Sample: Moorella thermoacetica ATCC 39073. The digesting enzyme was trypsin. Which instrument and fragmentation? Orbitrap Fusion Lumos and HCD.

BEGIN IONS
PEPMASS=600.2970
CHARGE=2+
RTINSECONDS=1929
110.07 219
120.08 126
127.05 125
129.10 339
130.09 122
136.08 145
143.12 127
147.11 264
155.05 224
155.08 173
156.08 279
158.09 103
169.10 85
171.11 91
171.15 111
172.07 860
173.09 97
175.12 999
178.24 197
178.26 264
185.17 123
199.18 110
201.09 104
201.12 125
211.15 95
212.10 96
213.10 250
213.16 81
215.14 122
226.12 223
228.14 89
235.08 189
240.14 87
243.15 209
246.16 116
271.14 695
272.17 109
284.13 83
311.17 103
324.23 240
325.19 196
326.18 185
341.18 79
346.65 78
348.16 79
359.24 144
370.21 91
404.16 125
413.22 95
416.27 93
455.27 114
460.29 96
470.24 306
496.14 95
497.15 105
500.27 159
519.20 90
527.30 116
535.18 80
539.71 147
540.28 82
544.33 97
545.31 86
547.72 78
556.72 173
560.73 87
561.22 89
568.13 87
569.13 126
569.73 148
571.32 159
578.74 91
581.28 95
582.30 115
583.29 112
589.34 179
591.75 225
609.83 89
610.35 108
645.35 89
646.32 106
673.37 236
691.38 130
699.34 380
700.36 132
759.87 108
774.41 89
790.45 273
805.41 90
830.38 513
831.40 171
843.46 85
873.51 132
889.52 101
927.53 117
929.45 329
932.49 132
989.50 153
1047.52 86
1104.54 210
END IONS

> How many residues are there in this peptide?
Length: 12 residues.

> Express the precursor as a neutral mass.
With 1.00728 as the proton mass, (m/z − 1.00728) × 2 = 1198.579 Da.

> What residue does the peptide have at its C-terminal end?
Histidine [H].

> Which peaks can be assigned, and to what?
y1 +H = 156.08; y2 +G = 213.10; y3 +L = 326.18; y5 +GS = 470.24; y7 +TQ = 699.34; y8 +M = 830.38; y9 +V = 929.45; b2 +GN = 172.07; b3 +V = 271.14; b4 +V = 370.21; b2-17 = 155.05; a3 = 243.15; immonium H = 110.07

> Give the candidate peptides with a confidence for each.
GNVVMTQGSLGH
Match probability: 99%

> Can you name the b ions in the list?
b2, b3 and b4.

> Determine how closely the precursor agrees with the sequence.
m/z calculated: 600.2955. Resulting error: +2.5 ppm.

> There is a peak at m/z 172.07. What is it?
m/z 172.07 is assigned as b2, that is, the first 2 residues (GN), charge 1+.